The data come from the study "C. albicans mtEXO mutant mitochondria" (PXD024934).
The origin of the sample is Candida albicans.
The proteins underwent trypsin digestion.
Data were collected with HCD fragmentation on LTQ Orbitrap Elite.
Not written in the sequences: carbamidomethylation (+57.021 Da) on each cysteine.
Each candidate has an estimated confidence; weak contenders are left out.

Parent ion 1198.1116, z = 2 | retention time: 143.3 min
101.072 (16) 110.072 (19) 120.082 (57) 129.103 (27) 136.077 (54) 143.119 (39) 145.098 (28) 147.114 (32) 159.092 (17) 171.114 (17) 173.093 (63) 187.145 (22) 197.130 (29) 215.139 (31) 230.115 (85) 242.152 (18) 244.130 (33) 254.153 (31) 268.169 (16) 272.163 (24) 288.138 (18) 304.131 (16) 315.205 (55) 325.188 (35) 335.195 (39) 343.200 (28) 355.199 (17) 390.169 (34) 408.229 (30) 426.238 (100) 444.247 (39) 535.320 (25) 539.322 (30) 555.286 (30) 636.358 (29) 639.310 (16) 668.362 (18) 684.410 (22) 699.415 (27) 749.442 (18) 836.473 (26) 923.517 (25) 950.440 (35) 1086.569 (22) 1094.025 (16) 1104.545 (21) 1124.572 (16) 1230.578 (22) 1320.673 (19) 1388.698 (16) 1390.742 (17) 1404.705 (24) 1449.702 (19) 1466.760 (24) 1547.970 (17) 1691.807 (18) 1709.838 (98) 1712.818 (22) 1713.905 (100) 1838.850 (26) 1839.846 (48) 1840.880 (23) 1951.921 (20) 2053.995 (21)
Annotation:
- 147.11: y1 +K
- 335.20: y3 +ST
- 636.36: y6 +TTV
- 749.44: y7 +L
- 836.47: y8 +S
- 923.52: y9 +S
- 1086.57: y10 +Y
- 1320.67: y12 +SF
- 1449.70: y13 +E
- 1709.84: y15 +PY
- 1838.85: y16 +E
- 173.09: b2 +TA
- 230.12: b3 +G
- 343.20: b4 +I
- 444.25: b5 +T
- 129.10: y1-H2O
- 1691.81: y15-H2O
- 325.19: b4-H2O
- 426.24: b5-H2O
- 539.32: b6-H2O
- 668.36: b7-H2O
- 145.10: a2
- 315.21: a4
- 143.12: internal GI-CO
- 171.11: internal GI
- 187.15: internal IT-CO
- 197.13: internal IT-H2O
- 215.14: internal IT
- 242.15: internal AGI
- 254.15: internal GIT-H2O
- 272.16: internal GIT
- 390.17: internal EPY
- 120.08: F immonium
- 136.08: Y immonium
- 1839.85: y16 iso1
Proposed peptides:
1. TAGITIEPYESFYSSLTTVSTK | confident
Calculated mass: 2394.1842 Da | Mass error: +10.2 ppm | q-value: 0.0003 | Observed mass: 2394.209 Da | Stretches of unproven order: T1-A2, P8-Y9, S11-F12, T17-V19, S20-T21